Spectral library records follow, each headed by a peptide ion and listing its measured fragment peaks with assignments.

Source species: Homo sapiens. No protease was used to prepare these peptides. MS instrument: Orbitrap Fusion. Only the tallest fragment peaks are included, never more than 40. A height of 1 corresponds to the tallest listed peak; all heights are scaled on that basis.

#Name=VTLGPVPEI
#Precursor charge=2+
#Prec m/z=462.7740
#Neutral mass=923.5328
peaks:
86.096 (0.40) imm. L/I
127.087 (0.03) internal GP-CO
128.107 (0.05)
132.102 (0.31) y1
155.081 (0.08) internal GP
169.134 (0.20) internal PV-CO
173.128 (0.11) a2
183.113 (0.04) b2-H2O
197.128 (0.11) internal PV
199.108 (0.19) internal PE-CO
201.123 (0.13) b2
226.155 (0.06)
227.103 (0.38) internal PE
243.134 (0.14) y2-H2O
254.150 (0.07) internal GPV
261.145 (0.05) y2
296.197 (0.08) b3-H2O
339.239 (0.07)
340.187 (0.09) y3-H2O
353.218 (0.04) b4-H2O
358.198 (1.00) y3
359.029 (0.07)
367.234 (0.05) internal LGPV
371.229 (0.06) b4
399.224 (0.05)
425.276 (0.04)
433.245 (0.03)
450.271 (0.08) b5-H2O
468.282 (0.08) b5
539.356 (0.14) a6
549.340 (0.35) b6-H2O
567.351 (0.66) b6
593.330 (0.04) y6-H2O
611.340 (0.04) y6
664.402 (0.08) b7
724.423 (0.14) y7
775.435 (0.06) b8-H2O
793.445 (0.57) b8
891.234 (0.06)
924.544 (0.04) parent
//
Probability: 99%

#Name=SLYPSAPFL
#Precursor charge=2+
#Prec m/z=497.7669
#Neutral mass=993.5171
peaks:
86.096 (1.00) imm. L/I
118.086 (0.54)
120.080 (0.73) imm. F
132.102 (0.50) y1
136.075 (0.62) imm. Y
143.118 (0.09)
157.133 (0.13)
167.082 (0.10)
173.128 (0.52) a2
173.485 (0.21)
185.165 (0.21)
201.124 (0.24) b2
213.160 (0.20)
217.133 (0.19) internal PF-CO
238.119 (0.14) internal PSA-H2O
245.128 (0.16) internal PF
256.129 (0.10) internal PSA
279.171 (0.19) y2
357.191 (0.14)
364.186 (0.17) b3
376.223 (0.55) y3
432.211 (0.11)
439.725 (0.17)
489.261 (0.12)
536.323 (0.11)
564.317 (0.22)
595.250 (0.16)
601.299 (0.20) b6-H2O
619.308 (0.42) b6
626.398 (0.16)
631.345 (0.59) y6
663.312 (0.11)
716.363 (0.18) b7
776.399 (0.11) y7-H2O
783.371 (0.12)
794.410 (0.29) y7
807.404 (0.50)
845.423 (0.10) b8-H2O
863.430 (0.47) b8
878.441 (0.80)
//
Probability: 99%

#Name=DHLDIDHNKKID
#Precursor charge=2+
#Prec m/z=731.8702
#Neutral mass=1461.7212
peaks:
110.071 (0.02) imm. H
129.102 (0.01)
225.098 (0.01) a2
253.093 (0.06) b2
366.177 (0.01) b3
481.203 (0.01) b4
1216.608 (0.02) b10
1311.683 (0.01) b11-H2O
1329.692 (0.04) b11
1347.701 (0.03) y11
1444.708 (0.03)
1462.728 (1.00) parent
//
Probability: 99%